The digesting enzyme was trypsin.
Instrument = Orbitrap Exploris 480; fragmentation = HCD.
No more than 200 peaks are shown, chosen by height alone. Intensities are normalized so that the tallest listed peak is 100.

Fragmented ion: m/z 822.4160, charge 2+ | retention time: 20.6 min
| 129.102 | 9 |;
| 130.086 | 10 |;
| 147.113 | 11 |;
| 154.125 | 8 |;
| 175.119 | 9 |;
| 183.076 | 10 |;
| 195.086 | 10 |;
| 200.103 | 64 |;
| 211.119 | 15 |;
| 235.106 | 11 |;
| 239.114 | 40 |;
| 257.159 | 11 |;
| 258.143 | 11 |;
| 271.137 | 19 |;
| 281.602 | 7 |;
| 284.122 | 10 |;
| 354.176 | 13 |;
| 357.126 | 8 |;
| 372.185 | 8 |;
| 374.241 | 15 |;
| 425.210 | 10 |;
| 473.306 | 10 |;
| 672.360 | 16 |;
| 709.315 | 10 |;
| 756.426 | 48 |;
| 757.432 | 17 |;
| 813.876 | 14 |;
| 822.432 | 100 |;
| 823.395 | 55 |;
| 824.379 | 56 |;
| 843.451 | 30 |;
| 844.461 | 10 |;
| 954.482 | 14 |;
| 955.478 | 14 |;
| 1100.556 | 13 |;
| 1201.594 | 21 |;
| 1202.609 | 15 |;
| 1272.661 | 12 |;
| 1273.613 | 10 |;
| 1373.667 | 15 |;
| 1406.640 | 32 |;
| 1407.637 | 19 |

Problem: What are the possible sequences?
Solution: AQATATEQSPGEVVQK, very strong

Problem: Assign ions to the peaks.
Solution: 147.113 y1; 374.241 y3; 473.306 y4; 756.426 y7; 843.451 y8; 1100.556 y10; 1201.594 y11; 1272.661 y12; 1373.667 y13; 200.103 b2; 271.137 b3; 372.185 b4; 129.102 y1-H2O; 130.086 y1-NH3; 257.159 y2-H2O; 258.143 y2-NH3; 954.482 y9-NH3; 183.076 b2-NH3; 354.176 b4-H2O; 425.210 b5-H2O; 284.122 int PGE; 757.432 y7 13C; 844.461 y8 13C; 955.478 y9-NH3 13C